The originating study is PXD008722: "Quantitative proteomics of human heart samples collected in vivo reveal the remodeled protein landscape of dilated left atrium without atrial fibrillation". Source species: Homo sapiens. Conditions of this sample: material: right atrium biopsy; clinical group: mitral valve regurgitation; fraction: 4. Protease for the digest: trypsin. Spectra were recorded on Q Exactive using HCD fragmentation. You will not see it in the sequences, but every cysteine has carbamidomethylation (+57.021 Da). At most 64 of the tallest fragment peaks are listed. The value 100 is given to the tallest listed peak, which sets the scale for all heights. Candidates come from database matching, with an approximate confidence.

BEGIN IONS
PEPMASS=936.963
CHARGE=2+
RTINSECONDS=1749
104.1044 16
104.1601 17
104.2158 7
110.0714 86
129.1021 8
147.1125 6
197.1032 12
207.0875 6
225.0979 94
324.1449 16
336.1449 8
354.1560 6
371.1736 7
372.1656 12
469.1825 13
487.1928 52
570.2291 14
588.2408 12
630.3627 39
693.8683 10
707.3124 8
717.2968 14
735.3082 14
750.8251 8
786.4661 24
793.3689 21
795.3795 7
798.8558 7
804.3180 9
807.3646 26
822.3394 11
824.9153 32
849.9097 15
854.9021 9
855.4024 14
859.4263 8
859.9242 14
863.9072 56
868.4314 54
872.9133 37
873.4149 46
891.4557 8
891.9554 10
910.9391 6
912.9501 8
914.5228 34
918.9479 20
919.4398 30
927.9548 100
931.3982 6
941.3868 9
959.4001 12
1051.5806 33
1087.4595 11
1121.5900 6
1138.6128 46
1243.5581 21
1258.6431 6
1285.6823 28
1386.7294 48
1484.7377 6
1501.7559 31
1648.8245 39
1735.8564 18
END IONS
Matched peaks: 147.1125 = y1+ +K, 630.3627 = y5+, 786.4661 = y6+ +R, 914.5228 = y7+ +Q, 1051.5806 = y8+ +H, 1138.6128 = y9+ +S, 1285.6823 = y10+ +F, 1386.7294 = y11+ +T, 693.8683 = y11++, 1501.7559 = y12+ +D, 1648.8245 = y13+ +F, 824.9153 = y13++, 1735.8564 = y14+ +S, 868.4314 = y14++, 225.0979 = b2+ +HS, 372.1656 = b3+ +F, 487.1928 = b4+ +D, 588.2408 = b5+ +T, 735.3082 = b6+ +F, 822.3394 = b7+ +S, 959.4001 = b8+ +H, 1087.4595 = b9+ +Q, 1243.5581 = b10+ +R, 750.8251 = b12++ +PC, 807.3646 = b13++ +L, 863.9072 = b14++ +L, 129.1021 = y1-H2O+, 1121.5900 = y9-NH3+, 1484.7377 = y12-NH3+, 859.4263 = y14-H2O++, 859.9242 = y14-NH3++, 207.0875 = b2-H2O+, 354.1560 = b3-H2O+, 469.1825 = b4-H2O+, 570.2291 = b5-H2O+, 717.2968 = b6-H2O+, 941.3868 = b8-H2O+, 798.8558 = b13-NH3++, 854.9021 = b14-H2O++, 855.4024 = b14-NH3++, 197.1032 = a2+, 707.3124 = a6+, 931.3982 = a8+, 927.9548 = precursor-H2O++, 371.1736 = int PCL, 110.0714 = Imm-H
Likeliest peptide: HSFDTFSHQRPCLLK
Estimated confidence: 0.99
PTMs: only the fixed ones | Chemical formula: C83H125N25O23S | Monoisotopic mass: 1871.9101 Da | Protein's organism: Homo sapiens | Measured neutral mass: 1871.911 Da | Order not shown by the fragments: P11-C12